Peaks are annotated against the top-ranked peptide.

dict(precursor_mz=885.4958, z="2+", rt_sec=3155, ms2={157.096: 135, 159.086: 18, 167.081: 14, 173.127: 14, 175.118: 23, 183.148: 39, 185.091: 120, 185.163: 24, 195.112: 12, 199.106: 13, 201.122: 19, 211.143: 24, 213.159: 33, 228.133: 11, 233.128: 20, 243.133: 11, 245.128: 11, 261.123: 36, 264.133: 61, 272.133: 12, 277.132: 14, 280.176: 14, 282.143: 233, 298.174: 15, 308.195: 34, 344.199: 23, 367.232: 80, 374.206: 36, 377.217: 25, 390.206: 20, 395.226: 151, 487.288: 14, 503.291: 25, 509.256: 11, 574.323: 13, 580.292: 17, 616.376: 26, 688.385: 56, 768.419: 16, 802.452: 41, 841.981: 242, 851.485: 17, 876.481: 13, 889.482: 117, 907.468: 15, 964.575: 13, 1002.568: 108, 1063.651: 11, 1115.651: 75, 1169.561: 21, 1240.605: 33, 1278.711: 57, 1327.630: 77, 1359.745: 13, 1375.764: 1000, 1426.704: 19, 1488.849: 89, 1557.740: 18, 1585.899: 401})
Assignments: 157.096 [a2]; 167.081 [b2-H2O]; 173.127 [int LS-CO]; 175.118 [y1]; 183.148 [int PL-CO]; 185.091 [b2]; 195.112 [int PP]; 201.122 [int LS]; 211.143 [int PL]; 233.128 [int PY-CO]; 261.123 [int PY]; 264.133 [b3-H2O]; 282.143 [b3]; 308.195 [int PPL]; 367.232 [a4]; 374.206 [int LPY]; 377.217 [b4-H2O]; 390.206 [y3]; 395.226 [b4]; 487.288 [int LPYL]; 503.291 [y4]; 574.323 [int PYLLS]; 616.376 [y5]; 688.385 [y11²⁺]; 768.419 [b7]; 802.452 [y6]; 841.981 [y14²⁺]; 889.482 [y7]; 1002.568 [y8]; 1115.651 [y9]; 1278.711 [y10]; 1375.764 [y11]; 1488.849 [y12]; 1585.899 [y13]
Sequence: SPPLPYLLSWLLQSR
Confidence: probable
Modified residues: none
Calculated mass: 1768.9876 Da
Error: -6.0 ppm
Bonds covered: 13 of 14
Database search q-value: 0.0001
Observed mass: 1768.977 Da

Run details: The material is from Arabidopsis thaliana. The study asks how the disordered TPLATE complex subunits AtEH1 and AtEH2 drive biomolecular condensation during clathrin-mediated endocytosis in plants. Proximity labelling with AtEH1 fused to TurboID in Arabidopsis cell suspension cultures identified proximal proteins, compared against a large set of TurboID experiments with unrelated baits. Experimental condition: strain: PSB-D; material: cell suspension culture. The protein sample was treated with trypsin for digestion. MS used: Q Exactive.